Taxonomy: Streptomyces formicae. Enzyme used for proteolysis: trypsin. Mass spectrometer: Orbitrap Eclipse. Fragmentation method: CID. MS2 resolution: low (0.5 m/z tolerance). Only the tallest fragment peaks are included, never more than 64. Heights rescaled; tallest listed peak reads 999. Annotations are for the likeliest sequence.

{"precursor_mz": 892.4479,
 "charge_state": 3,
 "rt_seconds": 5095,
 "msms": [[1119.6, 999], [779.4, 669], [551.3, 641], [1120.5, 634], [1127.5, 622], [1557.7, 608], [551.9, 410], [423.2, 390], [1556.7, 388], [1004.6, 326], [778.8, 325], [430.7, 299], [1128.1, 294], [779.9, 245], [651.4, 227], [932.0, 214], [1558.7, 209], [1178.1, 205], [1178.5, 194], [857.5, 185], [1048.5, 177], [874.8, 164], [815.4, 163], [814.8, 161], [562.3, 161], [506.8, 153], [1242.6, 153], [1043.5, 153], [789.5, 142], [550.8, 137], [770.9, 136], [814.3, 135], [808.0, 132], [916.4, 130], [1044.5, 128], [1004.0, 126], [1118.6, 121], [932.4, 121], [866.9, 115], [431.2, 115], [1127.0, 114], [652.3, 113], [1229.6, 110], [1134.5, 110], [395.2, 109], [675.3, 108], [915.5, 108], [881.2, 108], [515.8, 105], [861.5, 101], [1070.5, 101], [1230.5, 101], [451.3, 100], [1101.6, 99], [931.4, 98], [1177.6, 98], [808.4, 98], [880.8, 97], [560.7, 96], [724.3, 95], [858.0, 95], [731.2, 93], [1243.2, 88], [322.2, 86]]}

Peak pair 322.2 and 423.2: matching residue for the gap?
The step is 101.0; threonine (T) has residue mass 101.0 and matches it.

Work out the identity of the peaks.
322.2 y2 +FR
423.2 y3 +T
651.4 y5 +DI
915.5 y7 +TY
1043.5 y8 +Q
1229.6 y9 +W
1556.7 y12 +PET
778.8 y12++
814.8 y13++ +A
562.3 b3 +(tmtpro)-AAD
675.3 b4 +L
789.5 b5 +N
1048.5 b8 +AST
1119.6 b9 +A
724.3 b12++ +PET
881.2 b14++ +WQ
931.4 b15++ +T
1070.5 b17++ +YD
1127.5 b18++ +I
1178.1 b19++ +T
1101.6 b9-H2O
808.0 b13-H2O++
1004.0 b16-H2O++
652.3 y5 M+1
1044.5 y8 M+1
1120.5 b9 M+1
1230.5 y9 M+1

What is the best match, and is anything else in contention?
- (tmtpro)-AADLNASTAPETWQTYDITFR	99%

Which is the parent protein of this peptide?
Putative large multi-functional protein (KY5_0679, A0A291Q2I4), residues 902 to 922.

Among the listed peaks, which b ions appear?
b3, b4, b5, b8, b9, b12, b14, b15, b17, b18 and b19.

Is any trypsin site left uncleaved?
No.

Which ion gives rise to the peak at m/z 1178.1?
m/z 1178.1 corresponds to b19++, i.e. the first 19 residues (AADLNASTAPETWQTYDIT), charge 2+.